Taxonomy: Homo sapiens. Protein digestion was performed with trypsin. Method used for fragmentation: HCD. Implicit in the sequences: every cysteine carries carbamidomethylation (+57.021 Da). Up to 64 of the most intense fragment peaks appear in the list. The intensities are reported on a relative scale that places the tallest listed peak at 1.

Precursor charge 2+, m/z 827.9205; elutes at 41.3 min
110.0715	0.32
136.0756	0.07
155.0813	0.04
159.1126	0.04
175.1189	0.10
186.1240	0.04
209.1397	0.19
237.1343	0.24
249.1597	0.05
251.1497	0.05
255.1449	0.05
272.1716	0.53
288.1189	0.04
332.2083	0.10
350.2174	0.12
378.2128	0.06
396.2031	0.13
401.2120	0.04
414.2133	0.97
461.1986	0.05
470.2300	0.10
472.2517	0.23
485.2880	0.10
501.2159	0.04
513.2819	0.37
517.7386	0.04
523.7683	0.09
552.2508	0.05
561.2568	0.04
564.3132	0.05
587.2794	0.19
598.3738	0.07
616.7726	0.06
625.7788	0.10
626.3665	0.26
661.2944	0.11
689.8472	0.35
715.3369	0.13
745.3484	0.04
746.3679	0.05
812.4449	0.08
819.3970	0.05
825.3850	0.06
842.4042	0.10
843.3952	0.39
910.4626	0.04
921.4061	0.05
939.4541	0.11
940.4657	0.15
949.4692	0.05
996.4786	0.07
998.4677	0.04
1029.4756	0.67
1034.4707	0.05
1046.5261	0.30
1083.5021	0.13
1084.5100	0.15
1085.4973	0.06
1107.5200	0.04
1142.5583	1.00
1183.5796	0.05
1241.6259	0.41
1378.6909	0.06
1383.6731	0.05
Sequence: YLHVLWQQDAEPR - 99%
Modifications: none
Theoretical neutral mass: 1653.8263 Da
Precursor error: +0.1 ppm
Intensity explained: 74%
Backbone bonds with an ion: 11 of 12
Protein: Ankyrin repeat domain-containing protein 54 (ANKRD54, Q6NXT1)
Residues: 67-79
Measured neutral mass: 1653.826 Da
Marked peaks:
110.0715: Imm-H
136.0756: Imm-Y
175.1189: y1
209.1397: int HV-CO
237.1343: int HV
249.1597: a2
251.1497: int LH
255.1449: y2-NH3
272.1716: y2
350.2174: int LHV
396.2031: b3-H2O
401.2120: y3
414.2133: b3
472.2517: y4
485.2880: a4
513.2819: b4
587.2794: y5
598.3738: a5
626.3665: b5
689.8472: y11 2+
715.3369: y6
812.4449: b6
825.3850: y7-H2O
843.3952: y7
1029.4756: y8
1142.5583: y9
1183.5796: b9
1241.6259: y10
1378.6909: y11
1383.6731: b11